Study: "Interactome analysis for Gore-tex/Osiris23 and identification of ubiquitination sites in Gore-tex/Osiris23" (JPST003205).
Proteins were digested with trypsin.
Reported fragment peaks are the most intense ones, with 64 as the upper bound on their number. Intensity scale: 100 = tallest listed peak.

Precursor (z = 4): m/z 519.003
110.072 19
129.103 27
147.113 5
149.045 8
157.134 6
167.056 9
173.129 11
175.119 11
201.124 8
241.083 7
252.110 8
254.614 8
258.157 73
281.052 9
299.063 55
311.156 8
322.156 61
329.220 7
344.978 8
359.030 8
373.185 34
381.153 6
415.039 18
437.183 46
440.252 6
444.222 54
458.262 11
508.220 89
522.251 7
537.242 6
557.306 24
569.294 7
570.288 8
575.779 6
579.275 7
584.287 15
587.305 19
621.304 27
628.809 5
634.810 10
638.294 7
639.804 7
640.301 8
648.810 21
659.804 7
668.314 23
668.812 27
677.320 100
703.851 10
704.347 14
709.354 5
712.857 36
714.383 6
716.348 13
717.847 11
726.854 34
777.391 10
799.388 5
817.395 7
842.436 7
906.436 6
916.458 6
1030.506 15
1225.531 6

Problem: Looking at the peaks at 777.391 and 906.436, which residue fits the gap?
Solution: They sit 129.045 apart, and that matches glutamate (E) (residue mass 129.043).

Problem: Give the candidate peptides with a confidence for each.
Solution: KSLEEETVNHEGVLADM[Oxidation]R
Confidence: almost certain, 99%

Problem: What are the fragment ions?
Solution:
H immonium: 110.07
int. SL-CO: 173.13
y1: 175.12
int. SL: 201.12
int. NH: 252.11
y4^2: 254.61
y2-CH4SO: 258.16
y5^2: 311.16
y2: 322.16
b3: 329.22
y3-CH4SO: 373.19
int. NHE: 381.15
y3: 437.18
b4-H2O: 440.25
y4-CH4SO: 444.22
b4: 458.26
y4: 508.22
y9^2: 522.25
y5-CH4SO: 557.31
b5-H2O: 569.29
b10-NH3^2: 575.78
y10^2: 579.28
b10^2: 584.29
b5: 587.31
y5: 621.30
y11^2: 628.81
b11-H2O^2: 639.80
b11-NH3^2: 640.30
b11^2: 648.81
b12-H2O^2: 668.31
b12-NH3^2: 668.81
b12^2: 677.32
b6: 716.35
b13-H2O^2: 717.85
b13^2: 726.85
y7: 777.39
b7-H2O: 799.39
b7: 817.40
y8-CH4SO: 842.44
y8: 906.44
b8: 916.46
b9: 1030.51

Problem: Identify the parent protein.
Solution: Myosin heavy chain, non-muscle (zip, Q99323), residues 1265 to 1282 (shared; other genes: 1).

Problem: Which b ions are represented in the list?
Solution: b3, b4, b5, b6, b7, b8, b9, b10, b11, b12 and b13.